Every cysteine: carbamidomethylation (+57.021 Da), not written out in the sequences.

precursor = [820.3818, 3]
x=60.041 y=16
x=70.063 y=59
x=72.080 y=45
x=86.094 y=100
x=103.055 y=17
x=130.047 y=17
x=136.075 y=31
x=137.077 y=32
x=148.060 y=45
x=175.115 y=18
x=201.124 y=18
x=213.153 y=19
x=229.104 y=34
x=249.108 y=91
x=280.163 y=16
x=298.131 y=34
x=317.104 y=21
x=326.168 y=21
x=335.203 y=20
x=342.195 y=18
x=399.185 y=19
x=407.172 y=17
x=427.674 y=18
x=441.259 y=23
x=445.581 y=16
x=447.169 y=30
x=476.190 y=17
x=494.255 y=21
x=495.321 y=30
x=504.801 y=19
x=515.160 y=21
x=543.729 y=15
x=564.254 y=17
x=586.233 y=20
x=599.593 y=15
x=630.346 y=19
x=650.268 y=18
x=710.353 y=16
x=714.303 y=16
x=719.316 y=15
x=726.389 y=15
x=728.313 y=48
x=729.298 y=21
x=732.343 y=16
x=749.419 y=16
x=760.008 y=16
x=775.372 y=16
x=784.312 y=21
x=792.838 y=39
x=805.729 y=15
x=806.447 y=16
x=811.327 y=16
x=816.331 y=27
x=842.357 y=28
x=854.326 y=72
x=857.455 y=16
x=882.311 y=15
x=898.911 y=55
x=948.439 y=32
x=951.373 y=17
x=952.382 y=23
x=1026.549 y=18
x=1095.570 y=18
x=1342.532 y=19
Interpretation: no confident match
Measured neutral mass: 2458.124 Da

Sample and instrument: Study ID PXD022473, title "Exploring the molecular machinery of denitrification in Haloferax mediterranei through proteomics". Derived from Haloferax mediterranei ATCC 33500. Recorded for this sample: strain: R-4 (ATCC 33500); material: membrane fraction (detergent micelles); genotype: wild type; treatment: anaerobic with 50 mM nitrate (denitrifying); time: 6 days anaerobic incubation; medium: 20% salt water with 0.5% yeast extract; extract: Triton X-100 solubilised membrane proteins; method: reversed-phase peptide LC, positive ESI QTOF, Auto MS/MS. Peptides were generated by digestion with trypsin. Fragmentation technique: CID.